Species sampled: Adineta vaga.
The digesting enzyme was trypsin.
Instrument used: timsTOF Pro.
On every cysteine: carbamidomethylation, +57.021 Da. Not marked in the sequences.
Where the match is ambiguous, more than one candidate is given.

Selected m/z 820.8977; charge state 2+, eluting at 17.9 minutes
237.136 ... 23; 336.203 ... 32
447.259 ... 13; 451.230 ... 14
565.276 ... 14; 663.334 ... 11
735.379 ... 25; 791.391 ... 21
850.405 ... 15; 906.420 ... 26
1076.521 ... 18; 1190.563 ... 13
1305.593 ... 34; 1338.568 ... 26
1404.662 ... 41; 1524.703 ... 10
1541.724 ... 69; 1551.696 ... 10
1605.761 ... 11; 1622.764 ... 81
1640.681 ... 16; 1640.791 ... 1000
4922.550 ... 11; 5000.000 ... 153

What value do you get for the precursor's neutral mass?
1639.781 Da; that is (m/z − 1.00728) times 2.

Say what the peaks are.
447.259,y4+
663.334,y6+
791.391,y7+
906.420,y8+
1076.521,y10+
1190.563,y11+
1305.593,y12+
1404.662,y13+
1541.724,y14+
237.136,b2+
336.203,b3+
451.230,b4+
565.276,b5+
735.379,b7+
850.405,b8+
1524.703,y14-NH3+
1640.791,precursor+

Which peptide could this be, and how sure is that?
VHVDNGIDQTDQTAK, 0.99

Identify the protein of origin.
Ig-like domain-containing protein (EDS130_LOCUS40038, A0A815Q749, Adineta ricciae), residues 12656 to 12670; number of other genes with the same peptide: 3.

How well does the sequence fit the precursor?
m/z calculated: 820.8974. Resulting error: +0.4 ppm.

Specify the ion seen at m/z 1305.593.
m/z 1305.593 is y12+: the last 12 residues (DNGIDQTDQTAK), charge 1+.

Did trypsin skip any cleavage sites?
Count: 0.